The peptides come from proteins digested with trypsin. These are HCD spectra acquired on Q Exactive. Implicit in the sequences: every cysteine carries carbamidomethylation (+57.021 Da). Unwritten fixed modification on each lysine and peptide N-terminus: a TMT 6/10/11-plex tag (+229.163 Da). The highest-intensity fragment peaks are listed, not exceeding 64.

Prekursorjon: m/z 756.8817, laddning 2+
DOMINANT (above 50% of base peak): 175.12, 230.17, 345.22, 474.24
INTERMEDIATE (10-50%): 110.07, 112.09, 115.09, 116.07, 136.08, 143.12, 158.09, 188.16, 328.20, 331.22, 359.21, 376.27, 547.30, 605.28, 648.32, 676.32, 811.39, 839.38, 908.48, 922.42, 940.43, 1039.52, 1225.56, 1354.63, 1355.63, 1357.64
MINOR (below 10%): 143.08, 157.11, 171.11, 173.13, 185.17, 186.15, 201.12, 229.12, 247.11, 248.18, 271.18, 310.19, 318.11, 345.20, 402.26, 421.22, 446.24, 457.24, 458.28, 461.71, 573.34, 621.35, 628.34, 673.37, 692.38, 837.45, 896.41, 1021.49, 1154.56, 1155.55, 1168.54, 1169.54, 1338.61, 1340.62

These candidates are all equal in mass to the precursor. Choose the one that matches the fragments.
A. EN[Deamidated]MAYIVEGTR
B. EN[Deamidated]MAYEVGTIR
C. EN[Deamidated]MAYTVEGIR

EN[Deamidated]MAYTVEGIR, candidate C.

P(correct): 99%
Identified fragments: 175.12 -> y1+ +R, 345.22 -> y3+ +GI, 573.34 -> y5+ +VE, 837.45 -> y7+ +YT, 908.48 -> y8+ +A, 1039.52 -> y9+ +M, 1154.56 -> y10+ +N[Deamidated], 359.21 -> b1+ +E, 474.24 -> b2+ +N[Deamidated], 605.28 -> b3+ +M, 676.32 -> b4+ +A, 839.38 -> b5+ +Y, 940.43 -> b6+ +T, 1168.54 -> b8+ +VE, 1225.56 -> b9+ +G, 157.11 -> y1-H2O+, 158.09 -> y1-NH3+, 271.18 -> y2-NH3+, 328.20 -> y3-NH3+, 457.24 -> y4-NH3+, 922.42 -> b6-H2O+, 1021.49 -> b7-H2O+, 331.22 -> a1+, 446.24 -> a2+, 648.32 -> a4+, 811.39 -> a5+, 143.12 -> int GI-CO, 171.11 -> int GI, 173.13 -> int TV-CO, 201.12 -> int TV, 229.12 -> int VE, 318.11 -> int N[Deamidated]MA, 112.09 -> R-NH3 immonium, 136.08 -> Y immonium, 230.17 -> tag ion, 1155.55 -> y10+ 13C, 1169.54 -> b8+ 13C